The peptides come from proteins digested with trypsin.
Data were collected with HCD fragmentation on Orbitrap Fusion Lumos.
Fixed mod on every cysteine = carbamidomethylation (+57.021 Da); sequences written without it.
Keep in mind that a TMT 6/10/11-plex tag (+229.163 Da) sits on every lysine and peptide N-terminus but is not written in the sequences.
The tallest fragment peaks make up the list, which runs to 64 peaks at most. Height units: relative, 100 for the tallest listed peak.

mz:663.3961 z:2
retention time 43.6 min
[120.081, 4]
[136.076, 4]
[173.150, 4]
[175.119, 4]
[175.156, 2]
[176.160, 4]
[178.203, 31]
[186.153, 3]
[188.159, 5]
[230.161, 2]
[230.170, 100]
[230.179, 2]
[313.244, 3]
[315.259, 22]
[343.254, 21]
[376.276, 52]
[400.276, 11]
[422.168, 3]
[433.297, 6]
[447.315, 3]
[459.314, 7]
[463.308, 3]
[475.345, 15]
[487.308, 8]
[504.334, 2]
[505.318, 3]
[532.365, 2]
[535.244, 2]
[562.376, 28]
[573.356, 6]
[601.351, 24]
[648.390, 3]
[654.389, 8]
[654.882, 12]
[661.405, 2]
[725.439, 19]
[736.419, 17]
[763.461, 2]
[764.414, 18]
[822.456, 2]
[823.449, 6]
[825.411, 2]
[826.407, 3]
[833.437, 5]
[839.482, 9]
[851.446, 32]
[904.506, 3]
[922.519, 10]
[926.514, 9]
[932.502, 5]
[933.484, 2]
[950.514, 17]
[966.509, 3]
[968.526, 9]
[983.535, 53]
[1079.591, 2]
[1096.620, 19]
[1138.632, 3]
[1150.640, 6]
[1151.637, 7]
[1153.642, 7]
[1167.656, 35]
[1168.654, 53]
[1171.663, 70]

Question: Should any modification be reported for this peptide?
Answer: No.

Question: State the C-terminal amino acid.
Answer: It is lysine (K).

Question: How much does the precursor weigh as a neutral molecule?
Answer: 1324.778 Da; that is (m/z − 1.00728) times 2.

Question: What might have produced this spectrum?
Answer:
1) IGSNYSVK (almost certain, 99%)

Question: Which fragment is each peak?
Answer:
y1 376.276
y2 475.345
y3 562.376
y4 725.439
y5 839.482
y6 926.514
y7 983.535
b1 343.254
b2 400.276
b3 487.308
b4 601.351
b5 764.414
b6 851.446
b7 950.514
y5-NH3 822.456
y7-NH3 966.509
b6-H2O 833.437
b7-H2O 932.502
b7-NH3 933.484
a1 315.259
a3 459.314
a4 573.356
a5 736.419
a6 823.449
a7 922.519
precursor-H2O++ 654.389
precursor-NH3++ 654.882
internal-GSNY 422.168
imm. Y 136.076
whole tag 230.170

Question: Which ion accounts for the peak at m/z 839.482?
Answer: mz=839.482; ion=y5; description=the last 5 residues (NYSVK), charge 1+

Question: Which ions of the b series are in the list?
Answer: b1, b2, b3, b4, b5, b6 and b7.